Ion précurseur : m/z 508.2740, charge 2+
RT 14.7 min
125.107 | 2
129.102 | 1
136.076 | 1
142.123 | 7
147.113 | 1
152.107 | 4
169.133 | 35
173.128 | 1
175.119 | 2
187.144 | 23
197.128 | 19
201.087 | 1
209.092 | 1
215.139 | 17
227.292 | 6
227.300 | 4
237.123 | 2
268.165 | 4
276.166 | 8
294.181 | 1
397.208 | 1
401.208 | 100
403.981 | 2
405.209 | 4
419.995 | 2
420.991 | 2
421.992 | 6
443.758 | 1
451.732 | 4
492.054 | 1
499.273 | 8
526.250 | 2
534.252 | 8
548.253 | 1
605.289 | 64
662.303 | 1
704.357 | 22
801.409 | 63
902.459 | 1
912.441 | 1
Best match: LTPVAEETR
Conf.: firm
Other candidates: -
Modifications: none
Formula: C43H74N12O16
Explained intensity: 81%
Bond coverage: 8 of 8
Organism: Homo sapiens
Precursor neutral mass: 1014.533 Da
Termini: one end was not made by the enzyme
Ion assignments: 175.119 y1; 187.144 a2; 197.128 b2-H2O; 201.087 int AE; 215.139 b2; 268.165 int PVA; 276.166 y2; 294.181 b3-H2O; 397.208 int PVAE; 401.208 y7^2+; 405.209 y3; 451.732 y8^2+; 499.273 precursor-H2O^2+; 526.250 int PVAEE; 534.252 y4; 605.289 y5; 704.357 y6; 801.409 y7; 902.459 y8

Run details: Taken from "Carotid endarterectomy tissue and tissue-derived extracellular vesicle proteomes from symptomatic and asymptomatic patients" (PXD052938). The sample derives from Homo sapiens. Protease for the digest: trypsin. The fragmentation method was HCD, and the measurements were made on Orbitrap Exploris 480.